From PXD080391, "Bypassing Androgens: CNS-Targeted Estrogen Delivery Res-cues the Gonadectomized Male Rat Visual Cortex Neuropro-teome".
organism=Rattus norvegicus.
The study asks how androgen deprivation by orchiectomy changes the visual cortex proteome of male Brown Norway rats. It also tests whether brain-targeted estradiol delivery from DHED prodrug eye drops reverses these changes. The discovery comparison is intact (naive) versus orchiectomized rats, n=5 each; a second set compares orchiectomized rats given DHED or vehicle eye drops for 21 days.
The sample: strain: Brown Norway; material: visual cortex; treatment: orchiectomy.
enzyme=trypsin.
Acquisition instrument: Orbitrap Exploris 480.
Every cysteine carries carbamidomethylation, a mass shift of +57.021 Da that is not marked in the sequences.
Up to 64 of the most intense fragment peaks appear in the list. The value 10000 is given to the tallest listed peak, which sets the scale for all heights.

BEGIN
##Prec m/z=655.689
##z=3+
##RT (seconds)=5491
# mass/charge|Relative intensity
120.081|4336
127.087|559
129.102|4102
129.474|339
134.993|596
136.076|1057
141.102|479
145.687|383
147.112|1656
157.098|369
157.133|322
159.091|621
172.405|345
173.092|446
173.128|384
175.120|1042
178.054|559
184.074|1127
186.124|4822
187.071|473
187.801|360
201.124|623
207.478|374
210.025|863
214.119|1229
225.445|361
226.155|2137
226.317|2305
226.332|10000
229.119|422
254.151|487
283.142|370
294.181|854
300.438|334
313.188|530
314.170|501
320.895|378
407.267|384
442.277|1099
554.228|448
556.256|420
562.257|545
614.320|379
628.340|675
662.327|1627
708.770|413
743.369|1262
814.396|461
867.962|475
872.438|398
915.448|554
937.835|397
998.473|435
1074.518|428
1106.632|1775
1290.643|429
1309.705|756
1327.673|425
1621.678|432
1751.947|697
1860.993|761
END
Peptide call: NVEGFSPKPMTVLASLFK, probability 90%
Mods: none; Calculated monoisotopic mass: 1964.0441 Da; Share of listed intensity explained: 34%; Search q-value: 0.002; Residues the ladder does not order: N1-V2, E3-K8, P9-S15
Peak identities:
120.081 immonium F
129.102 y1-H2O
147.112 y1
186.124 a2
214.119 b2
294.181 y2
313.188 int SPK
407.267 y3
867.962 y16-NH3 2+
1106.632 y10
1751.947 y16